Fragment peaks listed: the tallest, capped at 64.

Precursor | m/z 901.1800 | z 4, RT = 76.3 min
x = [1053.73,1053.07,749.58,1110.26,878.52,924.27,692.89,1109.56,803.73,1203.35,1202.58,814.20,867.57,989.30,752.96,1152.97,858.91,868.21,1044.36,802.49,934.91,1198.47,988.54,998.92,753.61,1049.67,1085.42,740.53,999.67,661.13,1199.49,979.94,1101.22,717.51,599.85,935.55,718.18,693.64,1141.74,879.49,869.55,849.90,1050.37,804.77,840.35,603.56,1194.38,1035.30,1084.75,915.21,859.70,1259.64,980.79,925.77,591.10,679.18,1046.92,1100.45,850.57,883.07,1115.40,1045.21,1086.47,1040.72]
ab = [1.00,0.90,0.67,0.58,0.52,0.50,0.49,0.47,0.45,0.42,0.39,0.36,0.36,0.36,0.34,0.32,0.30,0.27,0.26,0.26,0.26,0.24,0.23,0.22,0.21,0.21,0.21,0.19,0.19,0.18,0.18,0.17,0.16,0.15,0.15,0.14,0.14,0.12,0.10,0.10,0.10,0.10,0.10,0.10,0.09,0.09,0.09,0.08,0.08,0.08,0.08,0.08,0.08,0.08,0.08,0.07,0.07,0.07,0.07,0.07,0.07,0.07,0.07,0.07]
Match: SEGHTDEEAELWLEEIQTAIDNANKDAQFGLK 99%
Elemental formula: C155H237N41O58
Calculated monoisotopic mass: 3600.6856 Da
Share of listed intensity explained: 51%
Bond coverage: 14 of 31
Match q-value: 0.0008
Precursor neutral mass: 3600.691 Da
Stretches of unproven order: S1-A9, N22-Q28, F29-K32
Fragment ions:
m/z 603.56: y11++
m/z 661.13: y12++
m/z 717.51: y13++
m/z 752.96: y14++
m/z 867.57: y16++
m/z 924.27: y17++
m/z 988.54: y18++
m/z 1053.07: y19++
m/z 1109.56: y20++
m/z 1202.58: y21++
m/z 1259.64: y22++
m/z 883.07: y23+++
m/z 1085.42: b10
m/z 1198.47: b11
m/z 599.85: b11++
m/z 692.89: b12++
m/z 749.58: b13++
m/z 814.20: b14++
m/z 878.52: b15++
m/z 934.91: b16++
m/z 998.92: b17++
m/z 1049.67: b18++
m/z 1141.74: b20++
m/z 1046.92: b28+++
m/z 1086.47: b10 iso1
m/z 1199.49: b11 iso1

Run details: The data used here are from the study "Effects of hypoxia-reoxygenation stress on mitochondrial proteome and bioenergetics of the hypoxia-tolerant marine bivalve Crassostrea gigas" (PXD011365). Origin (species): Magallana gigas. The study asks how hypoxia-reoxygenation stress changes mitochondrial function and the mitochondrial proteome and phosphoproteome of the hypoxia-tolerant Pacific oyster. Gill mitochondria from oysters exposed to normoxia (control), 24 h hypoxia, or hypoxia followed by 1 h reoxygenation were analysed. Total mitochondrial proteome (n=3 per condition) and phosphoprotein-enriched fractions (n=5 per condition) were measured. Sample conditions: material: gill mitochondria. Cleaved with trypsin. Fragmentation: CID. The fragment scans are low resolution (about ±0.5 m/z).